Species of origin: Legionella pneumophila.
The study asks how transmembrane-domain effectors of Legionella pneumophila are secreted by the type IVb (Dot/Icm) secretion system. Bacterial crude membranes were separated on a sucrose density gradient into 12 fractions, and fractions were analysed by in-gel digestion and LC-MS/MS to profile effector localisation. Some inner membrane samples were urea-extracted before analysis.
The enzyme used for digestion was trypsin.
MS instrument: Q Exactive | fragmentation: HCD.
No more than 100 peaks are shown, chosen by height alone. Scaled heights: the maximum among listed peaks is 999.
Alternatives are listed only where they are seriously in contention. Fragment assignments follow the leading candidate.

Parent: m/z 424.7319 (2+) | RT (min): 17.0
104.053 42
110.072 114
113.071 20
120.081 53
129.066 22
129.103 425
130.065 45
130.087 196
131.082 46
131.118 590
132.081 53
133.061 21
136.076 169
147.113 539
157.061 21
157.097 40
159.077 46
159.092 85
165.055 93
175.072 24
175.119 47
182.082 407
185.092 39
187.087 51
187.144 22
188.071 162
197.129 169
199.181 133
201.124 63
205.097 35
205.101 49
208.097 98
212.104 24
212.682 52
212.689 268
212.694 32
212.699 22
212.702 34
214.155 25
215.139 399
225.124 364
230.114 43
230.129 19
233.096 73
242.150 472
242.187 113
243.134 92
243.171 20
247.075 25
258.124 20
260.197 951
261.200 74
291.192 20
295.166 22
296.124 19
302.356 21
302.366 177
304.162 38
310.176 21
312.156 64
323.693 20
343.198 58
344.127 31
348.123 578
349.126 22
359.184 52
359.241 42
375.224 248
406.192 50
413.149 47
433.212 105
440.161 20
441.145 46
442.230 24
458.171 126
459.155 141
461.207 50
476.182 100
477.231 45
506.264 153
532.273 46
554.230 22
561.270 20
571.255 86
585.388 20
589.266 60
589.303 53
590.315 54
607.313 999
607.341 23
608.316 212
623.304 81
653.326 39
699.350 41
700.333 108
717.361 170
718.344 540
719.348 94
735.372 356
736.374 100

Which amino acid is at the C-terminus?
That is lysine (K).

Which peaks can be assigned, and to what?
104.053 -> immonium M, 129.103 -> y1-H2O, 130.087 -> y1-NH3, 147.113 -> y1, 205.101 -> int TM-CO, 212.104 -> int QT-H2O, 214.155 -> a2, 225.124 -> b2-NH3, 230.114 -> int QT, 233.096 -> int TM, 242.150 -> b2, 242.187 -> y2-H2O, 243.171 -> y2-NH3, 247.075 -> int MD, 260.197 -> y2, 261.200 -> y2 M+1, 304.162 -> y5²⁺, 343.198 -> b3, 348.123 -> int TMD, 349.126 -> int TMD M+1, 359.184 -> y6-H2O²⁺, 375.224 -> y3, 461.207 -> int TMDI, 476.182 -> int QTMD, 506.264 -> y4, 561.270 -> a5, 571.255 -> b5-H2O, 589.266 -> b5, 589.303 -> y5-H2O, 607.313 -> y5, 608.316 -> y5 M+1, 717.361 -> y6-H2O, 718.344 -> y6-NH3, 719.348 -> y6-NH3 M+1, 735.372 -> y6, 736.374 -> y6 M+1

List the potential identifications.
1. IQTMDIK, probability 0.99

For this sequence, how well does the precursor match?
By calculation the m/z is 424.7309, which means an error of +2.2 ppm.

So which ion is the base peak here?
The signal at m/z 607.313 corresponds to y5, namely the last 5 residues (TMDIK), charge 1+.